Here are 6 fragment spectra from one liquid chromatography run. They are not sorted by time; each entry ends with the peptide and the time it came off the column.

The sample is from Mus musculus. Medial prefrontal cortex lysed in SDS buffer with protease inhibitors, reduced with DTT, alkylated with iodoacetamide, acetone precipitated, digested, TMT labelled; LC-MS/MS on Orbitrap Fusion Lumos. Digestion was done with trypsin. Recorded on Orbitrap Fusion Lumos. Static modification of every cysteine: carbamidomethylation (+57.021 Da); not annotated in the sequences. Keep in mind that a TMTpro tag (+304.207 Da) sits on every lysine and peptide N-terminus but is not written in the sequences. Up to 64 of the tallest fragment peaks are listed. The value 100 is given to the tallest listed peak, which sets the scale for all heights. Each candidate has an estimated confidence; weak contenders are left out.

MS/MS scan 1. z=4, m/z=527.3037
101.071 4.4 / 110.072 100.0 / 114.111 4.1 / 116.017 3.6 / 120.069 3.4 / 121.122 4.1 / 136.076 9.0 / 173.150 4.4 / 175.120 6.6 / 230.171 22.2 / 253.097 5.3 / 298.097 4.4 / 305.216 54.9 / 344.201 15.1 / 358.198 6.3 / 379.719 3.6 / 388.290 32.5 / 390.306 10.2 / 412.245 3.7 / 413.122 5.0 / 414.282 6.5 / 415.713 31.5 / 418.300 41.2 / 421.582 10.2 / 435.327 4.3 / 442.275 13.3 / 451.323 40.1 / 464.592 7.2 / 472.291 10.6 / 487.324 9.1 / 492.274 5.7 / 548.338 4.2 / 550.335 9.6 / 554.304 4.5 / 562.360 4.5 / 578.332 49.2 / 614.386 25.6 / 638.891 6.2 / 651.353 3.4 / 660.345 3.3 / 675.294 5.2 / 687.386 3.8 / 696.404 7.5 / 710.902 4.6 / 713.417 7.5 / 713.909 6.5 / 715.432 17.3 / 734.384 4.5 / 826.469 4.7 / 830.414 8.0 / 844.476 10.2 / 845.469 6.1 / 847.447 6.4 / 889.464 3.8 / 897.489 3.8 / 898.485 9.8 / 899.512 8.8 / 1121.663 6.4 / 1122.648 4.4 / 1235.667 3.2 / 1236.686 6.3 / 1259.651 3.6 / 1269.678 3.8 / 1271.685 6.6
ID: LCHDKETYK (almost certain, 99%)
What each peak is: 110.072 is imm. H | 136.076 is imm. Y | 298.097 is internal-CH | 305.216 is tag ion | 358.198 is b3++ | 390.306 is a1 | 413.122 is internal-CHD | 415.713 is b4++ | 418.300 is b1 | 421.582 is b5+++ | 451.323 is y1 | 464.592 is b6+++ | 548.338 is internal-DK | 550.335 is a2 | 578.332 is b2 | 614.386 is y2 | 638.891 is y5++ | 687.386 is a3 | 696.404 is y6++ | 715.432 is y3 | 826.469 is y4-H2O | 830.414 is b4 | 844.476 is y4
Recorded at 24.1 min

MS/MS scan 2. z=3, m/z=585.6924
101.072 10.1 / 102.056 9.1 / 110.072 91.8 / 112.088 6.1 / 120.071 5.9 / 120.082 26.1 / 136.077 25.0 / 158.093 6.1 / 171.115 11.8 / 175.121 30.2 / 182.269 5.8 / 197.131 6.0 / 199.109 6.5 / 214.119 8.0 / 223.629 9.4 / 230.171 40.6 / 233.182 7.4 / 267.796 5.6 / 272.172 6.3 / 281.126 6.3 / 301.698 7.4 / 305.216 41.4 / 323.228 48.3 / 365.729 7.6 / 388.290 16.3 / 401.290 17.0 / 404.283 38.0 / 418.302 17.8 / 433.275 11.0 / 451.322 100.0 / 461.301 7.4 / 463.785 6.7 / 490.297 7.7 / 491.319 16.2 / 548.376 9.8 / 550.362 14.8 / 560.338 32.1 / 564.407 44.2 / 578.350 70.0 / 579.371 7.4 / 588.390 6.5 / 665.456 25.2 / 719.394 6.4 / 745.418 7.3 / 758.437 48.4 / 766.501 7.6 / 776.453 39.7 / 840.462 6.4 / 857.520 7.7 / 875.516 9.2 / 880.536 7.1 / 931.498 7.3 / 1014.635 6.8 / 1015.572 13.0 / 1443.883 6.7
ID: VSSPTVNTTLK (almost certain, 99%)
What each peak is: 171.115 is internal-PT-CO | 199.109 is internal-PT | 214.119 is internal-VN | 305.216 is tag ion | 404.283 is b1 | 451.322 is y1 | 491.319 is b2 | 550.362 is a3 | 560.338 is b3-H2O | 564.407 is y2 | 578.350 is b3 | 665.456 is y3 | 758.437 is b5-H2O | 766.501 is y4 | 776.453 is b5 | 857.520 is b6-H2O | 875.516 is b6 | 880.536 is y5
Recorded at 32.1 min

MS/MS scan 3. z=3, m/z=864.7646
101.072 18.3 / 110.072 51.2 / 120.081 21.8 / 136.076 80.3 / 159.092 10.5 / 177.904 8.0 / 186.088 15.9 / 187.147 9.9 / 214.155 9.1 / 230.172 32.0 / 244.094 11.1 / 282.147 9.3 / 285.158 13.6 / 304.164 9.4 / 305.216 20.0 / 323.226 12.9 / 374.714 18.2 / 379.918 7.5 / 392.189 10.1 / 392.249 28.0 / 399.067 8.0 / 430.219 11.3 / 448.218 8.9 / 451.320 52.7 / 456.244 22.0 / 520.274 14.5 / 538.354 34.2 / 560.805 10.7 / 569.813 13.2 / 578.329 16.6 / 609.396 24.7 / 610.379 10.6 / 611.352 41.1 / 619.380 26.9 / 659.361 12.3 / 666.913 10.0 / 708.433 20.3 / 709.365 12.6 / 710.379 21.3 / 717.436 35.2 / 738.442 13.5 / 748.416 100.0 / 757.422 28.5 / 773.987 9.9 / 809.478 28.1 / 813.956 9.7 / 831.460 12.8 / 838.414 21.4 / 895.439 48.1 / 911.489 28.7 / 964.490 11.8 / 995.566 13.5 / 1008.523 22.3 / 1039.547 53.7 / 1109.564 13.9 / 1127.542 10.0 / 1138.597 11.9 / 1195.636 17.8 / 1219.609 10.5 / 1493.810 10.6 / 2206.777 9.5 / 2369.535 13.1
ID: SWMEGLTLQDYSEHCK (almost certain, 99%)
What each peak is: 101.072 is imm. Q | 110.072 is imm. H | 136.076 is imm. Y | 159.092 is imm. W | 244.094 is internal-QD | 305.216 is tag ion | 374.714 is y3++ | 392.249 is b1 | 430.219 is y4-H2O++ | 451.320 is y1 | 578.329 is b2 | 611.352 is y2 | 709.365 is b3 | 748.416 is y3 | 838.414 is b4 | 895.439 is b5 | 964.490 is y5 | 1008.523 is b6 | 1109.564 is b7 | 1127.542 is y6
Recorded at 45.8 min

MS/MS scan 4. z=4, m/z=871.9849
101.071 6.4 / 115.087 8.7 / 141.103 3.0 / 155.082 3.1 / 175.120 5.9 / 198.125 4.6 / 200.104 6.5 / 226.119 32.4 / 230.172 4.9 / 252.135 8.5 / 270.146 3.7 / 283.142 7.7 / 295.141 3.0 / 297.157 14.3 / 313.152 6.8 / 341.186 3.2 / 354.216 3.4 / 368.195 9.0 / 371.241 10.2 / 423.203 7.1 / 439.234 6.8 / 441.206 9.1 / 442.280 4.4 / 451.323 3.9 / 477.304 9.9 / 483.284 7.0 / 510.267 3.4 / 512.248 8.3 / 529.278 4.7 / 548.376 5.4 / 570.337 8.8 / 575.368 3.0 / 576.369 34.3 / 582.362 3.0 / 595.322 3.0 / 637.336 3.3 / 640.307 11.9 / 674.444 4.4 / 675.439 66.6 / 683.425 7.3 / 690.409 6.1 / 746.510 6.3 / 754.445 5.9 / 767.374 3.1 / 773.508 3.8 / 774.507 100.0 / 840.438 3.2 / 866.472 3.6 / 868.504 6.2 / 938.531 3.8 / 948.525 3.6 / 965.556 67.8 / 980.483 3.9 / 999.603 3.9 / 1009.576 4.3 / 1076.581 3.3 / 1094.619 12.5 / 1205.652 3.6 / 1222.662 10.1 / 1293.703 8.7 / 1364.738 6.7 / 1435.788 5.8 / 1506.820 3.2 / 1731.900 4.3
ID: TAVVVPQSQAQPATAPQAAAAQEPGQIQAPVR (highly likely, 90%)
What each peak is: 101.071 is imm. Q | 155.082 is internal-PG | 175.120 is y1 | 198.125 is internal-PQ-CO | 200.104 is internal-QA | 226.119 is internal-PQ | 252.135 is internal-PAT-H2O | 270.146 is internal-PAT | 283.142 is internal-PGQ | 295.141 is internal-PQS-H2O | 297.157 is internal-AQP | 313.152 is internal-PQS | 341.186 is internal-PATA | 354.216 is y3-NH3 | 368.195 is internal-AQPA | 371.241 is y3 | 439.234 is internal-PQAAA | 442.280 is y4 | 477.304 is b2 | 483.284 is y9++ | 510.267 is internal-PQAAAA | 512.248 is internal-PQSQA | 548.376 is a3 | 570.337 is y5 | 576.369 is b3 | 595.322 is internal-PGQIQA | 640.307 is internal-PQSQAQ | 675.439 is b4 | 683.425 is y6 | 746.510 is a5 | 774.507 is b5 | 866.472 is y17++ | 868.504 is y8 | 948.525 is y9-NH3 | 965.556 is y9 | 999.603 is b7 | 1076.581 is y10-H2O | 1094.619 is y10 | 1205.652 is y11-NH3 | 1222.662 is y11 | 1293.703 is y12 | 1364.738 is y13 | 1435.788 is y14 | 1506.820 is y15 | 1731.900 is y17
Recorded at 34.3 min

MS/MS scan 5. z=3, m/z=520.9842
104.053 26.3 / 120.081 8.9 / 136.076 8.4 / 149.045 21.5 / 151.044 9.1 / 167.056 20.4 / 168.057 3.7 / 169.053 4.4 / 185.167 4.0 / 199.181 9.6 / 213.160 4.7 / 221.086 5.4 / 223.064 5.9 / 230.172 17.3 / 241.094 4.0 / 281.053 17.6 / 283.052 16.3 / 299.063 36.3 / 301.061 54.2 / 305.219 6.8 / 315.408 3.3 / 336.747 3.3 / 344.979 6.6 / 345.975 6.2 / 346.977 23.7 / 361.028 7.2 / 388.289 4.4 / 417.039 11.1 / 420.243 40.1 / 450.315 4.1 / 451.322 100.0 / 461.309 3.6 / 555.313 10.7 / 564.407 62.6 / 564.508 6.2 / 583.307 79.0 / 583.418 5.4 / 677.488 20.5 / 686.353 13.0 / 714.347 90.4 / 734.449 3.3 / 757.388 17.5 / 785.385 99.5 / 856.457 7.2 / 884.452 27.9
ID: DYMAVLIK (almost certain, 99%)
What each peak is: 104.053 is imm. M | 136.076 is imm. Y | 185.167 is internal-VL-CO | 213.160 is internal-VL | 420.243 is b1 | 451.322 is y1 | 555.313 is a2 | 564.407 is y2 | 583.307 is b2 | 677.488 is y3 | 686.353 is a3 | 714.347 is b3 | 757.388 is a4 | 785.385 is b4 | 856.457 is a5 | 884.452 is b5
Recorded at 49.0 min

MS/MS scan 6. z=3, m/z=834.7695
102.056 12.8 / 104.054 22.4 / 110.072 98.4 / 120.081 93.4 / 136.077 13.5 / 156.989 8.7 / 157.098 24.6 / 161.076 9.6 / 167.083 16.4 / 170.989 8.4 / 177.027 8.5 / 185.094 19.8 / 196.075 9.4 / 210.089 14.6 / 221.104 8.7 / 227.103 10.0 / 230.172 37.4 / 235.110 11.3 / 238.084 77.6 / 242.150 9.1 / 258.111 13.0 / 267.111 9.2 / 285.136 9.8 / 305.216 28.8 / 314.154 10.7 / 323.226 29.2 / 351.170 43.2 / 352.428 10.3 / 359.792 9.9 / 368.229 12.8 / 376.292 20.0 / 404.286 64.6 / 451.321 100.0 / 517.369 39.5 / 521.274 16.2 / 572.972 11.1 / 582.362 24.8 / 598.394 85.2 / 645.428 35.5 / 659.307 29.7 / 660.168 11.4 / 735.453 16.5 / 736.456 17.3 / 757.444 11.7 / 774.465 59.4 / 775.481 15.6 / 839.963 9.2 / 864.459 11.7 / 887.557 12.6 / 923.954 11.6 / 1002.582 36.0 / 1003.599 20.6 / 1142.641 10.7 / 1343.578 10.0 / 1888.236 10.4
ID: VLQELDMNDFEEHFK (almost certain, 99%)
What each peak is: 102.056 is imm. E | 104.054 is imm. M | 110.072 is imm. H | 120.081 is imm. F | 242.150 is internal-LQ | 258.111 is internal-QE | 267.111 is internal-EH | 285.136 is internal-HF | 305.216 is tag ion | 368.229 is y3++ | 376.292 is a1 | 404.286 is b1 | 451.321 is y1 | 517.369 is b2 | 598.394 is y2 | 645.428 is b3 | 735.453 is y3 | 757.444 is b4-NH3 | 774.465 is b4 | 887.557 is b5 | 1002.582 is b6
Recorded at 53.0 min